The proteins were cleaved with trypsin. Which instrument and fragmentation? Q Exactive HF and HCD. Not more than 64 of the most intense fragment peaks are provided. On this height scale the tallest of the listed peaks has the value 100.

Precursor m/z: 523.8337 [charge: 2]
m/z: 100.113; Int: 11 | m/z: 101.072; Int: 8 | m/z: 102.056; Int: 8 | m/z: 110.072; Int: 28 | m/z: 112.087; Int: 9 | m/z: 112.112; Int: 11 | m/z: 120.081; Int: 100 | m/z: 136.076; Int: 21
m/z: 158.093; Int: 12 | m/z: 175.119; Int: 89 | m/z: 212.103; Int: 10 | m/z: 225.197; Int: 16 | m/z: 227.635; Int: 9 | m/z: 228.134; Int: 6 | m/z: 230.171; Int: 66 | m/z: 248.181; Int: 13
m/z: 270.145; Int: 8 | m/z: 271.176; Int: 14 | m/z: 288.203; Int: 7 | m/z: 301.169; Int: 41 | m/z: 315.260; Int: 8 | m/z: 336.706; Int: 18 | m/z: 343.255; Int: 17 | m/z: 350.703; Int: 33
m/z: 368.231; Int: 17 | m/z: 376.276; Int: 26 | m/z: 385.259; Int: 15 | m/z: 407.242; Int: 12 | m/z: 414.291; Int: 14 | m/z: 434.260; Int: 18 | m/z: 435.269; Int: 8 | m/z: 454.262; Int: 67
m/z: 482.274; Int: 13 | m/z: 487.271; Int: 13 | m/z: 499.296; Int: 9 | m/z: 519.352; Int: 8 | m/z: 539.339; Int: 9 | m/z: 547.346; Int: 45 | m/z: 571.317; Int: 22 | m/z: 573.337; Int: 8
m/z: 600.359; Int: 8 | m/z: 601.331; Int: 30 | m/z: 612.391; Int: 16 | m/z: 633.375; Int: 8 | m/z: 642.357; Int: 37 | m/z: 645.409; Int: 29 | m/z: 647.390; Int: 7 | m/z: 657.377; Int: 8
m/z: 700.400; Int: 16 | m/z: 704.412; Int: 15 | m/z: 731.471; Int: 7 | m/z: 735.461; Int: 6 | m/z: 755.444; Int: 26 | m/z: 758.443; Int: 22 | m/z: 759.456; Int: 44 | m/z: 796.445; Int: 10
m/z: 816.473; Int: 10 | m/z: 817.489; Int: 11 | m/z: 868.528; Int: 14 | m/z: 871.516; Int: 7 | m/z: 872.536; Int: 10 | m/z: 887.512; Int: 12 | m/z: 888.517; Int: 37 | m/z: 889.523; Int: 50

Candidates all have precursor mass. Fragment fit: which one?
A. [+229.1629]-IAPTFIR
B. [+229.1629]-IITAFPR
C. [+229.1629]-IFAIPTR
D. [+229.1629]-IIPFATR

A, which is [+229.1629]-IAPTFIR. Matched b and y ion counts: 10 for A, 4 for B, 4 for C and 4 for D.

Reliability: 90%
Interpreted peaks: y1+ (175.119), y2+ (288.203), y3+ (435.269), y5+ (633.375), y6+ (704.412), b1+ (343.255), b2+ (414.291), b4+ (612.391), b5+ (759.456), b6+ (872.536), y1-NH3+ (158.093), y2-NH3+ (271.176), a1+ (315.260), internal APT (270.145), immonium R-NH3 (112.087), immonium F (120.081), whole tag (230.171)
Probably co-isolated: [+229.1629]-SHFVLIAGEPLR (3+), giving b2+ (454.262), y5+ (571.317), b3+ (601.331), y6+ (642.357), b4+ (700.400), y7+ (755.444), y8+ (868.528)